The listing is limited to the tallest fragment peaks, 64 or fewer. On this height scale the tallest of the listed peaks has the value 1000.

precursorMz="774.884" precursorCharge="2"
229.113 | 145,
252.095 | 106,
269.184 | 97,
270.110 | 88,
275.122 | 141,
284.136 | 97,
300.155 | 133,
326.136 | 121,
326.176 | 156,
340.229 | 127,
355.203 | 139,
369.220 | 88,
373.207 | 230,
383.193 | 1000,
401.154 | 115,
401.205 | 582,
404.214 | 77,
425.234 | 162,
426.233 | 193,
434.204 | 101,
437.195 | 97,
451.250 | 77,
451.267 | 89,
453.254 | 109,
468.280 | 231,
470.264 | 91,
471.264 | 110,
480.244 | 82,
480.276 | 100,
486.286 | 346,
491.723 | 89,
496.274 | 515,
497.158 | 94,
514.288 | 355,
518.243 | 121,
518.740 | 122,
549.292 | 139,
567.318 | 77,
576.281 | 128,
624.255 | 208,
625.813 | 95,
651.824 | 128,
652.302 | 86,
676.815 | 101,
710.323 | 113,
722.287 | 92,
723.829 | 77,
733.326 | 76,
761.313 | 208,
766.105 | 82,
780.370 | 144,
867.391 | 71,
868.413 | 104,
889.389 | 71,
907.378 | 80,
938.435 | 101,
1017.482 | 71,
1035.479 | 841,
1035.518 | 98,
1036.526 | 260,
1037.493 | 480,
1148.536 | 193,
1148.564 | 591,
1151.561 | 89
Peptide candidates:
1. LDATLPASAC[+57.0215]HHQK (0.99)
Elemental formula: C65H105N21O21S
Calculated monoisotopic mass: 1547.7515 Da
Share of listed intensity explained: 48%
Bonds covered: 7 of 13
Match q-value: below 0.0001
Protein: Phospholipase D (CCNA_00556, A0A0H3C739)
Protein positions: 130-143
Organism: Caulobacter vibrioides
Observed mass: 1547.753 Da
What each peak is:
b4-H2O: 383.193
y9: 1035.479
y10: 1148.564
b4: 401.205
b5-H2O: 496.274
b5: 514.288
a4: 373.207
int PASAC[+57.0215]H: 624.255
y6: 780.370
y4: 549.292
b3: 300.155
y12-H2O++: 651.824
y9++ iso1: 518.740
y9++: 518.243
y7++: 434.204
y8: 938.435
y7: 867.391
y9-H2O: 1017.482

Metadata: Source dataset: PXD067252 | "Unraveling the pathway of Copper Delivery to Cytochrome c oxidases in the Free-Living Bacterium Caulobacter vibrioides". The sample derives from Caulobacter vibrioides NA1000. Conditions of this sample: strain: NA1000; material: whole cells. Peptides were generated by digestion with trypsin. Analysis was carried out on timsTOF Pro.